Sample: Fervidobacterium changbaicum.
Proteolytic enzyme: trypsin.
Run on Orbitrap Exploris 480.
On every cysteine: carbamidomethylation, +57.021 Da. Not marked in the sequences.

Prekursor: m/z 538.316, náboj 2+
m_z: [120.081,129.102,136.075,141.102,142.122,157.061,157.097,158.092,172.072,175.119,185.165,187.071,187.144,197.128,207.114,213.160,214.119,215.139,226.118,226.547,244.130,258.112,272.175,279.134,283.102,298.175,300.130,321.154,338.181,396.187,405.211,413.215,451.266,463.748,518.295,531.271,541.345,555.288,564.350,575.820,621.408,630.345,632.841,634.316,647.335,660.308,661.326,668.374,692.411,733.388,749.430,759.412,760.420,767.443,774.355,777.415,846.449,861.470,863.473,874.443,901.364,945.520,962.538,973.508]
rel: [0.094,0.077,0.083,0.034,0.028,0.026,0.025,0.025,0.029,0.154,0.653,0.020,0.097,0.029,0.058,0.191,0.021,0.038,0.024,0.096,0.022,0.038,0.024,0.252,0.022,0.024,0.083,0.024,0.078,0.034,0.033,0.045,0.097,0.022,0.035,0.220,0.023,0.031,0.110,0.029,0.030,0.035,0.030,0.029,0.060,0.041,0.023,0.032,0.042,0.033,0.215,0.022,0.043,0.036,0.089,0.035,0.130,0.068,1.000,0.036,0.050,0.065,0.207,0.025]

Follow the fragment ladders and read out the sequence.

Taking the precursor at m/z 538.316 with its charge of 2+, we get a neutral mass of 1074.617 Da.

y ladder from the C-terminus, baseline water + proton = 19.018:
y1 175.119: +156.101 = R
y2 338.181: +163.062 = Y
y3 451.266: +113.085 = L/I
y4 564.350: +113.084 = L/I
y5 692.411: +128.061 = Q
y6 749.430: +57.019 = G
y7 863.473: +114.043 = N
y8 962.538: +99.065 = V
Interval from the last y ion to the full peptide (MH+): 113.09 = L/I

Result: IVNGQIIYR, 1074.619 Da (calculated). These steps cannot tell L from I.

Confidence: 99%
Explained peaks: {"175.119": "y1", "338.181": "y2", "451.266": "y3", "564.350": "y4", "692.411": "y5", "749.430": "y6", "863.473": "y7", "962.538": "y8", "213.160": "b2", "158.092": "y1-NH3", "321.154": "y2-NH3", "846.449": "y7-NH3", "945.520": "y8-NH3", "185.165": "a2", "172.072": "int. NG", "214.119": "int. VN", "300.130": "int. NGQ", "413.215": "int. NGQI", "136.075": "immonium Y"}
Likely also present: LTTLELSNGK/2 at m/z 538.30, with b2 215.139, y4 405.211, y5 518.295, y6 647.335, y7 760.420, y8 861.470